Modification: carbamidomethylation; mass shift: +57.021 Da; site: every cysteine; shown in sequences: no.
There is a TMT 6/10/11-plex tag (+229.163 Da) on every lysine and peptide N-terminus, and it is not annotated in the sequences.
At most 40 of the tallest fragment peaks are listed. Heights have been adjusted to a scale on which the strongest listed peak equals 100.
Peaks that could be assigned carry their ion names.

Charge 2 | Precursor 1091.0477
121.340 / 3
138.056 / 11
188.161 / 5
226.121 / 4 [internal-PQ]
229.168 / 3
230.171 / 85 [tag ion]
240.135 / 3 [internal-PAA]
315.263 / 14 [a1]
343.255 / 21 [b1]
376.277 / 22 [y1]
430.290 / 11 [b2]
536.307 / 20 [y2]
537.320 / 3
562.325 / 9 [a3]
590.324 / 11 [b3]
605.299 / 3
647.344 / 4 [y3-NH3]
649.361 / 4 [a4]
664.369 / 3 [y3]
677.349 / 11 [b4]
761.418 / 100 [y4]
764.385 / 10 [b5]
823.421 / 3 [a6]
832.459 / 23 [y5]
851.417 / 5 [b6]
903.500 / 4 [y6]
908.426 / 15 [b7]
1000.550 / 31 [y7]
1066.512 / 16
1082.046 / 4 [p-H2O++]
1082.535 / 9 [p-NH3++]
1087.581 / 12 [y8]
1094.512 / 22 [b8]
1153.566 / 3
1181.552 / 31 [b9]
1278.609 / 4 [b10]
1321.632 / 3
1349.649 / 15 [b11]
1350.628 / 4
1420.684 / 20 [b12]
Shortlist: {"LSCSSSGWSPAAPQCK": "99%"}
Matched intensity: 90%
Bonds covered: 15 of 15
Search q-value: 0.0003
Protein match: Sushi domain-containing protein (A0ABI7W889)
Location: 71-86
Taxon: Felis catus
Observed mass: 2180.081 Da
Residues whose order the peaks leave open: none

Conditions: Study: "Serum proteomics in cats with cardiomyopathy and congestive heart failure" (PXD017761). The sample analysed here came from Felis catus. Sample conditions: material: serum. Digestion: trypsin. Measurements were performed with Q Exactive as the instrument.